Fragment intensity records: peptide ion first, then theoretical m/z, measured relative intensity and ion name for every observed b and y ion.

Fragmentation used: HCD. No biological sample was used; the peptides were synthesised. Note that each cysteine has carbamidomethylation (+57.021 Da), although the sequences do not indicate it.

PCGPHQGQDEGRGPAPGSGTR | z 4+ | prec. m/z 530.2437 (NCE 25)
* m=620.961 i=1000 y19+++
* m=523.917 i=974 y16+++
* m=721.343 i=888 y15++
* m=674.305 i=879 y20+++
* m=339.145 i=769 b6++
* m=549.224 i=592 b5
* m=628.803 i=563 y13++
* m=287.651 i=409 y6++
* m=571.289 i=325 y12++
* m=506.768 i=311 y11++
* m=574.294 i=294 y6
* m=772.837 i=273 b15++
* m=431.685 i=262 b8++
* m=258.091 i=255 b2
* m=275.116 i=251 b5++
* m=785.372 i=211 y16++
* m=489.198 i=208 b9++
* m=515.560 i=206 b15+++
* m=692.832 i=196 y14++
* m=367.656 i=183 b7++
* m=477.242 i=130 y5
* m=553.720 i=103 b10++
* m=601.954 i=80 y18+++
* m=175.119 i=62 y1
* m=333.188 i=48 y3

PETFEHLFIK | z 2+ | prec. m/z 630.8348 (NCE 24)
* m=1034.567 i=1000 y8
* m=227.103 i=577 b2
* m=933.519 i=299 y7
* m=1114.557 i=290 b9
* m=1001.473 i=283 b8
* m=1163.609 i=247 y9
* m=517.787 i=240 y8++
* m=657.408 i=221 y5
* m=501.240 i=221 b8++
* m=147.113 i=219 y1
* m=854.404 i=197 b7
* m=582.308 i=195 y9++
* m=407.265 i=188 y3
* m=260.197 i=174 y2
* m=328.150 i=171 b3
* m=557.782 i=132 b9++
* m=786.451 i=126 y6
* m=520.349 i=113 y4
* m=604.261 i=102 b5
* m=741.320 i=54 b6
* m=427.706 i=31 b7++

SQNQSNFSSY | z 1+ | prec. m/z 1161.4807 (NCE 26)
* m=806.343 i=1000 b7
* m=458.199 i=454 b4
* m=893.375 i=386 b8
* m=545.231 i=385 b5
* m=946.390 i=320 y8
* m=659.274 i=253 b6
* m=216.098 i=240 b2
* m=330.141 i=228 b3
* m=980.407 i=222 b9
* m=832.347 i=174 y7
* m=704.289 i=151 y6
* m=617.257 i=99 y5
* m=503.214 i=53 y4
* m=356.145 i=35 y3

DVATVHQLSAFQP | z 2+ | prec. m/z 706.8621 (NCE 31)
* m=116.071 i=1000 y1
* m=1022.527 i=522 b10
* m=864.457 i=405 b8
* m=751.373 i=342 b7
* m=1169.595 i=337 b11
* m=951.489 i=285 b9
* m=215.103 i=245 b2
* m=623.315 i=175 b6
* m=1297.654 i=151 b12
* m=790.409 i=74 y7
* m=286.140 i=65 b3
* m=244.129 i=58 y2
* m=387.187 i=53 b4
* m=476.248 i=52 b9++
* m=511.767 i=34 b10++
* m=462.235 i=30 y4
* m=486.256 i=20 b5
* m=432.732 i=17 b8++

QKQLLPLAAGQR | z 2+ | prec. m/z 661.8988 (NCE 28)
* m=712.410 i=1000 y7
* m=1066.637 i=313 y10
* m=938.578 i=210 y9
* m=825.494 i=208 y8
* m=385.219 i=91 b3
* m=611.388 i=90 b5
* m=597.870 i=67 y11++
* m=257.161 i=45 b2
* m=502.273 i=38 y5
* m=498.303 i=33 b4
* m=431.236 i=32 y4
* m=175.119 i=24 y1
* m=360.199 i=22 y3
* m=615.357 i=18 y6
* m=356.709 i=8 y7++
* m=303.178 i=6 y2

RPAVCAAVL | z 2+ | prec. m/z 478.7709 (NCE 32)
* m=726.372 i=1000 b7
* m=655.334 i=326 b6
* m=825.440 i=263 b8
* m=328.171 i=208 b6++
* m=132.102 i=177 y1
* m=363.689 i=156 b7++
* m=231.170 i=134 y2
* m=292.652 i=73 b5++
* m=584.297 i=63 b5
* m=424.267 i=28 b4
* m=413.224 i=25 b8++
* m=254.161 i=5 b2
* m=325.198 i=4 b3
* m=302.207 i=2 y3

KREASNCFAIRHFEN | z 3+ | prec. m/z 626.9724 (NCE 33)
* m=735.873 i=1000 b12++
* m=133.061 i=831 y1
* m=667.343 i=798 b11++
* m=886.453 i=457 y7
* m=686.358 i=295 b6
* m=809.407 i=249 b13++
* m=702.332 i=242 y5
* m=423.698 i=235 b7++
* m=815.416 i=224 y6
* m=873.928 i=187 b14++
* m=1033.521 i=161 y8
* m=532.751 i=150 b9++
* m=497.232 i=148 b8++
* m=343.683 i=130 b6++
* m=589.293 i=124 b10++
* m=846.389 i=107 b7
* m=546.231 i=105 y4
* m=572.315 i=93 b5
* m=443.730 i=78 y7++
* m=262.103 i=74 y2
* m=1064.494 i=65 b9
* m=517.264 i=59 y8++
* m=993.457 i=55 b8
* m=597.280 i=46 y9++
* m=414.246 i=41 b3
* m=243.145 i=32 b4++

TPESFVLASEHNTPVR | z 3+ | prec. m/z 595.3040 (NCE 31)
* m=562.296 i=1000 y10++
* m=728.881 i=954 y13++
* m=199.108 i=858 b2
* m=1010.501 i=785 y9
* m=611.831 i=760 y11++
* m=586.331 i=661 y5
* m=939.464 i=657 y8
* m=793.402 i=607 y14++
* m=505.754 i=589 y9++
* m=685.365 i=565 y12++
* m=723.390 i=515 y6
* m=1123.585 i=508 y10
* m=362.198 i=443 y6++
* m=470.236 i=334 y8++
* m=175.119 i=328 y1
* m=852.432 i=313 y7
* m=472.288 i=310 y4
* m=371.240 i=299 y3
* m=841.928 i=211 y15++
* m=328.150 i=196 b3
* m=415.182 i=148 b4
* m=1222.654 i=145 y11
* m=661.319 i=93 b6
* m=426.720 i=79 y7++
* m=932.472 i=61 b9
* m=599.791 i=52 b11++
* m=656.812 i=47 b12++
* m=845.440 i=28 b8
* m=1061.515 i=28 b10